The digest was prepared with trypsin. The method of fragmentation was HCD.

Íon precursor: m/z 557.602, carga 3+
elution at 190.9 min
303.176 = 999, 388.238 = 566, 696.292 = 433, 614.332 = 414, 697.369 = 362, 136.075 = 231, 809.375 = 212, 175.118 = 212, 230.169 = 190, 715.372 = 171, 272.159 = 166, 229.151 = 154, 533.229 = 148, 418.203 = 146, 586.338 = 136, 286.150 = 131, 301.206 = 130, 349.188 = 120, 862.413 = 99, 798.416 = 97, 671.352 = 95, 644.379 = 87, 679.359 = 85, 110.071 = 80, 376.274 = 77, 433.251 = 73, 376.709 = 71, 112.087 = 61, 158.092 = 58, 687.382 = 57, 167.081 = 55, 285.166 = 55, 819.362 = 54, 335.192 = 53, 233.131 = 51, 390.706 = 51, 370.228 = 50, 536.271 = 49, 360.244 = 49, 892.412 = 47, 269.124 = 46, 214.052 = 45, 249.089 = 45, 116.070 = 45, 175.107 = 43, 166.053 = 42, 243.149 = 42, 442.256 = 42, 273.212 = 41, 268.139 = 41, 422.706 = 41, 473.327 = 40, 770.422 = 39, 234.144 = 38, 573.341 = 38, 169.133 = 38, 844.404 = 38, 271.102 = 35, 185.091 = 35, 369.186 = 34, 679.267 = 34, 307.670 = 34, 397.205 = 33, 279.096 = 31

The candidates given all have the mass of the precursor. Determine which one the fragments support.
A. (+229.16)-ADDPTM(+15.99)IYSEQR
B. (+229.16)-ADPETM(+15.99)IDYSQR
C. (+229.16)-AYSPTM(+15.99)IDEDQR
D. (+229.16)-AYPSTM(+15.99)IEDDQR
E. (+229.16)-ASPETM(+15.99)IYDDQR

E, i.e. (+229.16)-ASPETM(+15.99)IYDDQR.

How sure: very high, 99%
Peak identities:
ion	m/z
y_2+	303.176
b_2+	388.238
y_5+	696.292
b_4+	614.332
b_5-H2O+	697.369
immonium Y	136.075
y_6+	809.375
y_1+	175.118
tag ion	230.169
y_4+	533.229
y_3+	418.203
a_4+	586.338
y_2-NH3+	286.150
b_1+	301.206
b_6+	862.413
b_6-CH4SO+	798.416
immonium R-NH3	112.087
y_1-NH3+	158.092
internal-SP-H2O	167.081
y_2-H2O+	285.166
b_2-H2O+	370.228
a_2+	360.244
y_7-CH4SO+	892.412
internal-TM(+15.99)	249.089
a_1+	273.212
b_6-H2O+	844.404
internal-SP	185.091
y_5-NH3+	679.267
internal-YD	279.096